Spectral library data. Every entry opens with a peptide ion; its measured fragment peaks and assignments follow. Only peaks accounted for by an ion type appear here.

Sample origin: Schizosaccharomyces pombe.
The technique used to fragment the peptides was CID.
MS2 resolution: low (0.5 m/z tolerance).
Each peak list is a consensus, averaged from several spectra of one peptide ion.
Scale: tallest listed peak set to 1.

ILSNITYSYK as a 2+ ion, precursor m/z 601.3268
(1088.5,0.04) y9
(976.4,0.27) y8 M+1
(975.4,0.94) y8
(888.4,0.09) y7
(805.4,0.03) b7
(774.4,0.08) y6
(662.4,0.08) y5 M+1
(661.3,0.37) y5
(625.3,0.03) b6-NH3
(592.2,1.00) p-H2O^2
(561.2,0.03) y4 M+1
(560.1,0.12) y4
(544.8,0.04) y9^2
(541.3,0.07) b5
(524.4,0.05) b5-NH3
(479.4,0.08) y8-H2O^2
(428.2,0.03) b4
(397.3,0.07) y3
(227.1,0.09) b2
(199.1,0.07) a2
Match confidence: 0.99

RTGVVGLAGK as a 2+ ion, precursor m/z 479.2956
(812.5,0.26) b9 M+1
(811.5,0.67) b9
(801.5,0.12) y9
(755.4,0.33) b8 M+1
(754.4,1.00) b8
(684.4,0.22) b7 M+1
(683.5,0.73) b7
(571.3,0.11) b6 M+1
(570.3,0.37) b6
(544.3,0.16) y6
(513.2,0.24) b5
(445.3,0.23) y5
(414.3,0.19) b4
(275.1,0.33) y3
(258.1,0.12) b2
(204.1,0.34) y2
(186.1,0.16) y2-H2O
Match confidence: 0.99

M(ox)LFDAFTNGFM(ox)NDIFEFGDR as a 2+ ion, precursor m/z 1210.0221
(1896.9,0.25) y16
(1779.6,0.21) b15-NH3
(1633.8,0.17) b14-NH3 M+1
(1632.7,0.26) b14-NH3
(1578.6,0.34) y13 M+1
(1577.6,0.69) y13
(1560.7,0.21) y13-NH3
(1464.7,0.66) y12 M+1
(1463.5,0.80) y12
(1259.5,0.47) y10
(1160.6,0.32) b10
(1112.8,0.45) y9
(1080.3,0.20) y18^2
(998.5,0.34) y8
(996.5,0.18) b9-NH3
(938.5,0.19) b8-H2O
(883.5,0.39) y7
(842.5,0.22) b7
(771.4,0.35) y6 M+1
(770.4,1.00) y6
(741.5,0.16) b6
(623.4,0.50) y5
(494.5,0.58) y4
(347.3,0.24) y3
Match confidence: 0.99

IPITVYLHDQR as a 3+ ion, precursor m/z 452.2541
(621.5,0.65) y10^2
(612.4,0.09) y10-H2O^2
(572.8,0.40) y9^2
(526.8,0.33) b9^2
(425.3,0.21) b4
(416.7,0.15) y6^2
(414.8,1.00) y10^3
(407.2,0.10) b4-H2O or y6-H2O^2
(303.3,0.27) y2
(211.1,0.06) b2
Match confidence: 0.99